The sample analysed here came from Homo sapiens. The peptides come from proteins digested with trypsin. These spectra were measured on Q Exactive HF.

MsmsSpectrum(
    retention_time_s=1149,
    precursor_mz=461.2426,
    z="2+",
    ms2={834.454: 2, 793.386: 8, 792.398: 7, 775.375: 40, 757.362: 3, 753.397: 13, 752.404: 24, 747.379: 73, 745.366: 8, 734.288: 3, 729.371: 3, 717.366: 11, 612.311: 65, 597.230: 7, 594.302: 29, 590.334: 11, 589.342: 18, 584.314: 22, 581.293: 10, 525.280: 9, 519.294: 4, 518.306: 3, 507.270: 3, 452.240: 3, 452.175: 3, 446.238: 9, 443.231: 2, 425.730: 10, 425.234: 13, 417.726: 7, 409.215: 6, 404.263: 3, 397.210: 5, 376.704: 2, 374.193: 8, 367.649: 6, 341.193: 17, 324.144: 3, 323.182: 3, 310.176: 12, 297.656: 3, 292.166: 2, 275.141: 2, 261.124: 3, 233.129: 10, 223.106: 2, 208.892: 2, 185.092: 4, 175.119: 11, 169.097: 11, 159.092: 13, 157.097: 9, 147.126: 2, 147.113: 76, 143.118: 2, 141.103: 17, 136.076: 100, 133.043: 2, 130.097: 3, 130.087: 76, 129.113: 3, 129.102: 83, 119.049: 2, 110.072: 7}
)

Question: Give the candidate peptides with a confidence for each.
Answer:
  SPRPSSYK: very high, 99%

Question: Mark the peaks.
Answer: 147.113: y1 +K; 310.176: y2 +Y; 397.210: y3 +S; 581.293: y5 +PS; 834.454: y7 +PR; 417.726: y7(2+); 185.092: b2 +SP; 341.193: b3 +R; 525.280: b5 +PS; 612.311: b6 +S; 775.375: b7 +Y; 129.102: y1-H2O; 130.087: y1-NH3; 292.166: y2-H2O; 409.215: y7-NH3(2+); 323.182: b3-H2O; 507.270: b5-H2O; 594.302: b6-H2O; 297.656: b6-H2O(2+); 757.362: b7-H2O; 157.097: a2; 584.314: a6; 747.379: a7; 452.240: parent-H2O(2+); 129.113: imm R; 136.076: imm Y

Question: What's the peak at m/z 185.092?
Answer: The annotation at m/z 185.092 is b2, which stands for the first 2 residues (SP), charge 1+.

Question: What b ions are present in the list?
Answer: b2, b3, b5, b6 and b7.

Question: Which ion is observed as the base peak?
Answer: The ion at m/z 136.076 is imm Y, corresponding to the immonium ion of tyrosine.